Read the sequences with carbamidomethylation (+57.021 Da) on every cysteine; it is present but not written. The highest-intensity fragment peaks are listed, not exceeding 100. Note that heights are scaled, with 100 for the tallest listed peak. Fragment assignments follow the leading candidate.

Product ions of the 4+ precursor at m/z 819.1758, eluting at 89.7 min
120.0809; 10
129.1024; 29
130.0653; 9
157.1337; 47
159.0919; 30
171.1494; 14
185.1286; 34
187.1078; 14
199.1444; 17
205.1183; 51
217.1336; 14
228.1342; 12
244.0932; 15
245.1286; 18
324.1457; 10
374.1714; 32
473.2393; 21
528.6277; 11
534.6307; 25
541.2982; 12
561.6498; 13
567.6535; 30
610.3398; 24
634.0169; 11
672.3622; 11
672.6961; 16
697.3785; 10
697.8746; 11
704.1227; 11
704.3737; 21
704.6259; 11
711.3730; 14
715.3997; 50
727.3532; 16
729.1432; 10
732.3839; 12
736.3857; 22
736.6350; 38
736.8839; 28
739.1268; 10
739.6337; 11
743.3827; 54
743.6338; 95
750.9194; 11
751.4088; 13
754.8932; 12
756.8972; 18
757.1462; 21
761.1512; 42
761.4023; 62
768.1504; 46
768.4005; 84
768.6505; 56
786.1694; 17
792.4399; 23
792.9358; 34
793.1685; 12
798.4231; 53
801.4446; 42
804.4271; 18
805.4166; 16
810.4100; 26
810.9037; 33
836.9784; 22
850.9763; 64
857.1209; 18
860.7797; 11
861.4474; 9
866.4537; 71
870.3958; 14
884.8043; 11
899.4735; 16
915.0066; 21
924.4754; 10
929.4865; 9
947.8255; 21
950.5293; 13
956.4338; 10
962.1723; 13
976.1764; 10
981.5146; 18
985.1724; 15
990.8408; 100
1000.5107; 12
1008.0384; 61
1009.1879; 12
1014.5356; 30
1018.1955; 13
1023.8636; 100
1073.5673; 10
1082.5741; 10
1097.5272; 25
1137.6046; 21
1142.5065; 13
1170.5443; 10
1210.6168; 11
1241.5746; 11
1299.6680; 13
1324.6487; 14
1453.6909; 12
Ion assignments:
205.1183  y2
715.3997  b12++
750.9194  b13++
801.4446  b14++
534.6307  b14+++
850.9763  b15++
567.6535  b15+++
915.0066  b16++
610.3398  b16+++
950.5293  b17++
634.0169  b17+++
1008.0384  b18++
672.3622  b18+++
1073.5673  b19++
1137.6046  b20++
804.4271  b21+++
866.4537  b22+++
947.8255  b24+++
990.8408  b25+++
1023.8636  b26+++
187.1078  y2-H2O
792.4399  b14-H2O++
792.9358  b14-NH3++
374.1714  int PFE
473.2393  int PFEV
120.0809  imm. F
159.0919  imm. W
672.6961  b18+++ isotope
Sequences that fit:
- DAKRLIGRKFEDATVQADMKHWPFEVVS: confident, 99%
Formula: C147H229N41O42S
Calculated monoisotopic mass: 3272.6765 Da

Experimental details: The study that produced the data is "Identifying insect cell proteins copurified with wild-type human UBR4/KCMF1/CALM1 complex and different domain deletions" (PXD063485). Taxon: Trichoplusia ni. The sample: strain: High Five cells; material: purified recombinant human UBR4/KCMF1/CALM1 complex with copurified insect proteins; extract: HisTrap affinity and size-exclusion purification. The sample was digested using Asp-N. The instrument in this experiment was Orbitrap Exploris 480; ions were fragmented by HCD.